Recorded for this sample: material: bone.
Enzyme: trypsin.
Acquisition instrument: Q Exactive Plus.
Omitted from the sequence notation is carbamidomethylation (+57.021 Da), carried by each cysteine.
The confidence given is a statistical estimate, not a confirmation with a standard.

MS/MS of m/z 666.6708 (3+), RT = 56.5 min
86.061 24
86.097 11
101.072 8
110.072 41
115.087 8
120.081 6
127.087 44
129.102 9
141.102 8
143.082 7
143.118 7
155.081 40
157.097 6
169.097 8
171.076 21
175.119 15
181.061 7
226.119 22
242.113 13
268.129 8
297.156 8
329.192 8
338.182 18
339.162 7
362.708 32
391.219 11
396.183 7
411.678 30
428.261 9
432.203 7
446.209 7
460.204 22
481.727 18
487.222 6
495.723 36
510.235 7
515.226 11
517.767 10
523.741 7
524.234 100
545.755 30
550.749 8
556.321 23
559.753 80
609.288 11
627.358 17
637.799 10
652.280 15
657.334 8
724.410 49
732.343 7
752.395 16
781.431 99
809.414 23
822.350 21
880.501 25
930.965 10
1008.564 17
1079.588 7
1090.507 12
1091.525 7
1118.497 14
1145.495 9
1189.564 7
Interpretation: HGN[+0.9840]RGEPGPAGSVGPAGAVGPR, probable, 85%
Monoisotopic mass: 1996.9827 Da | Explained intensity: 43% | Protein match: Alpha2 chain of type I collagen (COL1A2, A0A1S7J1Y9) | Measured neutral mass: 1996.991 Da
Marked peaks:
- immonium H, 110.07
- y1, 175.12
- int(GPA), 226.12
- int(PAGA), 297.16
- y3, 329.19
- y8++, 362.71
- y9++, 391.22
- y4, 428.26
- b12-H2O++, 550.75
- y6, 556.32
- b12++, 559.75
- b13++, 609.29
- y7, 627.36
- b14++, 637.80
- b6, 652.28
- y8, 724.41
- y9, 781.43
- y10, 880.50
- y21++, 930.97
- a12, 1090.51
- b12, 1118.50